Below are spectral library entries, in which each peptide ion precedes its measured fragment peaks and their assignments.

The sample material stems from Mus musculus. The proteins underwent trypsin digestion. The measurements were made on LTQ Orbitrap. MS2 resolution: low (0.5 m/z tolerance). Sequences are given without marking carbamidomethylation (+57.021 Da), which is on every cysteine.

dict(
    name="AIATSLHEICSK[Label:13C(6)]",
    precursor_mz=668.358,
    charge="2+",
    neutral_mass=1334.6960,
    peaks=[(385.02, 0.12), (400.14, 0.15, "y3"), (490.34, 0.09, "y8++"), (498.07, 0.09), (513.31, 0.15, "y4"), (539.05, 0.12), (540.66, 0.34, "y9++"), (567.34, 0.33, "y10-H2O++"), (576.19, 0.92, "y10++"), (576.86, 0.16), (595.35, 0.22), (596.35, 0.22), (622.62, 0.09), (631.18, 0.34), (632.09, 0.27), (636.74, 0.15), (638.24, 0.09), (642.29, 0.29, "y5"), (646.45, 0.14), (649.55, 0.17), (650.40, 0.29), (651.18, 0.13), (652.46, 0.09), (654.22, 0.12), (655.72, 0.21), (657.20, 0.11), (658.05, 0.09), (659.24, 1.00, "prec-H2O++"), (694.24, 0.10, "b7"), (779.29, 0.64, "y6"), (780.35, 0.09, "y6 iso1"), (823.38, 0.21, "b8"), (892.39, 0.23, "y7"), (936.46, 0.16, "b9"), (979.25, 0.32, "y8"), (1014.41, 0.12), (1080.24, 0.18), (1096.55, 0.09, "b10"), (1143.39, 0.09), (1151.32, 0.23)]
)
Assignment confidence: 99%